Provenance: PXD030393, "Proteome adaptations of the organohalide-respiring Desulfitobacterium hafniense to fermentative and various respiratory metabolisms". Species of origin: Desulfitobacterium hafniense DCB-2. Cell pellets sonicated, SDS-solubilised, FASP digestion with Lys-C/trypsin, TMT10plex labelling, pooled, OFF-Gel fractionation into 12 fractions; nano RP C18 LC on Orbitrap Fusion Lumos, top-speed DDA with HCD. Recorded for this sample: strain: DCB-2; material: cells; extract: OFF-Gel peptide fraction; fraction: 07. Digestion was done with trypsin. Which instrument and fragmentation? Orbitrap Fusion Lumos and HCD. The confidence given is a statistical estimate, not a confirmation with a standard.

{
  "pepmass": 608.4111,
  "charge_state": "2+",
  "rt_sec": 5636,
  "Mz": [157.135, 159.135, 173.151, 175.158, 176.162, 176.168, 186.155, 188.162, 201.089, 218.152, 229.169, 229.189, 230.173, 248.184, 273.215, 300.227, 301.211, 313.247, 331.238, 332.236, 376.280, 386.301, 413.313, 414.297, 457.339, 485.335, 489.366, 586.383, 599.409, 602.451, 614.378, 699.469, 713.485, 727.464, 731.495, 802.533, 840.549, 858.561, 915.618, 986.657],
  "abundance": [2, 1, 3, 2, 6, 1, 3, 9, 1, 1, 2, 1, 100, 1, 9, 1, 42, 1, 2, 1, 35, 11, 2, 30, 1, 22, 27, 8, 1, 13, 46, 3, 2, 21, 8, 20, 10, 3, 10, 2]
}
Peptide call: (tmt)-AIAEILK(tmt)
Certainty: 80%
Close rivals: (tmt)-ALAEILK(tmt) (confidence 20%)
The sequence fits with Ile and with Leu.
Labelled peaks under the best match:
y1: 376.28
y2: 489.37
y3: 602.45
y4: 731.50
y5: 802.53
y6: 915.62
b1: 301.21
b2: 414.30
b3: 485.34
b4: 614.38
b5: 727.46
b6: 840.55
y4-H2O: 713.49
a1: 273.22
a2: 386.30
a3: 457.34
a4: 586.38
a5: 699.47
parent-H2O²⁺: 599.41
int(AE): 201.09
cleaved tag: 230.17